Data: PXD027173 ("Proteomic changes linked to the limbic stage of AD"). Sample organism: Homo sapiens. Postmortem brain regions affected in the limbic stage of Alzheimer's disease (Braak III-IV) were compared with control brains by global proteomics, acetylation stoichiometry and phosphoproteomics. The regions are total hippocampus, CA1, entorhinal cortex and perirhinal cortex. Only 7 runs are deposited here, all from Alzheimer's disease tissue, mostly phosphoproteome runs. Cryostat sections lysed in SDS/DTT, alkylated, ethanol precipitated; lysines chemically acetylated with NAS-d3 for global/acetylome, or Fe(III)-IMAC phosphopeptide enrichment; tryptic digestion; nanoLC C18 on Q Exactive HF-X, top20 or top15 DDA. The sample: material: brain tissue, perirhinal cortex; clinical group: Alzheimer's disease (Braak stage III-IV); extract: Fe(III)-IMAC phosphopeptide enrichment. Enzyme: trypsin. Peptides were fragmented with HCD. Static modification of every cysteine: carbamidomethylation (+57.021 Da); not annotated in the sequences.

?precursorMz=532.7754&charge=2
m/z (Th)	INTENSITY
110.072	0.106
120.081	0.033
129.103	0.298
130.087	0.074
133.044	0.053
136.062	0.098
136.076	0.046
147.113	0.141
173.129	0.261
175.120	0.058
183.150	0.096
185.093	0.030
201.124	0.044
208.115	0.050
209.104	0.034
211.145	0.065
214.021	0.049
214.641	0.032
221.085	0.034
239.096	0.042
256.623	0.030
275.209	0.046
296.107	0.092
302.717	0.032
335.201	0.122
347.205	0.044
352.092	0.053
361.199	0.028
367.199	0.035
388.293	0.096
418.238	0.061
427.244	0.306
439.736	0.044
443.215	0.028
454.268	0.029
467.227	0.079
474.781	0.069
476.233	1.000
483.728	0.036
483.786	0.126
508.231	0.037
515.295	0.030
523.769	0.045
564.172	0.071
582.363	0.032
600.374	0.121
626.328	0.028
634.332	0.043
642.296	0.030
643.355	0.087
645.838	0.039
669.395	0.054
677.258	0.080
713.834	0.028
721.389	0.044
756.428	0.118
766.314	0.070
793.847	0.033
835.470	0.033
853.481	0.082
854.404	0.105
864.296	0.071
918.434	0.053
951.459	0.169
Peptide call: IPSS[+79.9663]PDLKK
Chance of being right: 0.99
Modified residues: phosphorylation on S4
Calculated monoisotopic mass: 1063.5315 Da
Precursor mass error: +4.5 ppm
Share of listed intensity explained: 64%
Backbone bonds with an ion: 6 of 8
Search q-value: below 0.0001
Protein match: Potassium voltage-gated channel subfamily A member 2 (KCNA2, P16389)
Residues: 438-446
Precursor neutral mass: 1063.536 Da
Residues the ladder does not order: S3-S4, P5-D6
Identified fragments:
y1-H2O 129.10
y1-NH3 130.09
y1 147.11
a2 183.15
int. PS 185.09
b2 211.15
y2 275.21
y6-H3PO4^2 335.20
int. PSS[+79.9663] 352.09
b4-H3PO4 367.20
y3 388.29
y8-H3PO4^2 427.24
int. PDLK 454.27
y8-H2O^2 467.23
y8^2 476.23
parent-H3PO4^2 483.79
parent-H2O^2 523.77
int. PSS[+79.9663]PD 564.17
y5-H2O 582.36
y5 600.37
y6-H3PO4 669.40
b6 677.26
y7-H3PO4 756.43
y8-H3PO4 853.48
y7 854.40
b8 918.43
y8 951.46